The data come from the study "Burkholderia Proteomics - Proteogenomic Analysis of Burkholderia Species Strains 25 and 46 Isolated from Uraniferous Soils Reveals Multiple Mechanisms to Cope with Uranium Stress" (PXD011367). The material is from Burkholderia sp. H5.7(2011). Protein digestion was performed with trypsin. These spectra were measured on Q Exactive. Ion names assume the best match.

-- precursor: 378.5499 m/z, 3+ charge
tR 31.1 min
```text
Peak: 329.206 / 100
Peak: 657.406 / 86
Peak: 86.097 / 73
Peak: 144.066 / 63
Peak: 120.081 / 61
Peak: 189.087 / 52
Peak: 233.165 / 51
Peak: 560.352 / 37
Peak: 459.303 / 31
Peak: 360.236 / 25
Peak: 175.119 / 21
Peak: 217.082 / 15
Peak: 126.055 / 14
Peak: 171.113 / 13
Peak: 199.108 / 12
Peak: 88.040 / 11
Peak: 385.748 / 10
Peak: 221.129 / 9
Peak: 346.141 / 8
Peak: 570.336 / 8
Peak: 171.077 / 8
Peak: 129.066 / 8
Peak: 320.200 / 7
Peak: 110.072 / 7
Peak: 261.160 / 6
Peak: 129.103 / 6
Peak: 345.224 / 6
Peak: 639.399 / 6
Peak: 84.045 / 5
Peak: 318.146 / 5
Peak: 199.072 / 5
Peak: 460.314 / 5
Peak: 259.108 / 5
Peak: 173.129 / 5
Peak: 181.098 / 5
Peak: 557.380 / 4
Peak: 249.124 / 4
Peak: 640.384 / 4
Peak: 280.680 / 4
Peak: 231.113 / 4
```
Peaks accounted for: 175.119 y1, 360.236 y3, 459.303 y4, 560.352 y5, 280.680 y5^2, 657.406 y6, 329.206 y6^2, 385.748 y7^2, 217.082 b2, 639.399 y6-H2O, 640.384 y6-NH3, 320.200 y6-H2O^2, 199.072 b2-H2O, 346.141 b3-H2O, 88.040 a1, 189.087 a2, 171.113 PT-CO internal, 181.098 PT-H2O internal, 199.108 PT internal, 221.129 TF-CO internal, 231.113 TF-H2O internal, 233.165 FI-CO internal, 249.124 TF internal, 261.160 FI internal, 86.097 imm L/I, 120.081 imm F
Plausible peptides: {"DTFIPTVGKR": 0.99}
Elemental formula: C51H84N14O15
Precursor error: +3.4 ppm
Share of listed intensity explained: 82%
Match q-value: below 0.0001
Order not shown by the fragments: D1-T2, G8-K9